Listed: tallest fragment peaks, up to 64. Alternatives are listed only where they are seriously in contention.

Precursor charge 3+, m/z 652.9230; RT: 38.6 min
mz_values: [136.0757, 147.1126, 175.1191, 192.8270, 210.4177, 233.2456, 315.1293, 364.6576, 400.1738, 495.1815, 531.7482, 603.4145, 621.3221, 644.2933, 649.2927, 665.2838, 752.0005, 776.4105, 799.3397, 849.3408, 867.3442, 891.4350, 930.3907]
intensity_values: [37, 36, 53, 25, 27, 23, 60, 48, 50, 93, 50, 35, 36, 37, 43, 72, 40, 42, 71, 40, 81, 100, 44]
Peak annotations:
| m/z | ion |
|---|---|
| 175.1191 | y1 +R |
| 495.1815 | y3 +C[Carbamidomethyl]C[Carbamidomethyl] |
| 665.2838 | y5 +GL |
| 867.3442 | y7 +SD |
| 364.6576 | b6(2+) |
| 799.3397 | b7 +A |
| 400.1738 | b7(2+) |
| 930.3907 | b8 +M |
| 849.3408 | y7-H2O |
Peptide: C[Carbamidomethyl]TLTHDAMC[Carbamidomethyl]SDGLC[Carbamidomethyl]C[Carbamidomethyl]R
Conf.: 0.90
Monoisotopic mass: 1955.7416 Da | Precursor mass error: +2.8 ppm | Explained intensity: 48% | Bonds covered: 7 of 15 | Precursor neutral mass: 1955.747 Da | Stretches of unproven order: C1-D6, S10-D11, G12-L13

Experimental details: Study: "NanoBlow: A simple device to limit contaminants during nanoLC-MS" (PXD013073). Origin (species): Mus musculus. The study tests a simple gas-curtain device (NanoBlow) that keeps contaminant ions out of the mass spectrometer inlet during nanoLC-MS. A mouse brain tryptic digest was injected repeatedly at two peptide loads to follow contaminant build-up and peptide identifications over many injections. The sample was digested using trypsin. These are HCD spectra acquired on Q Exactive.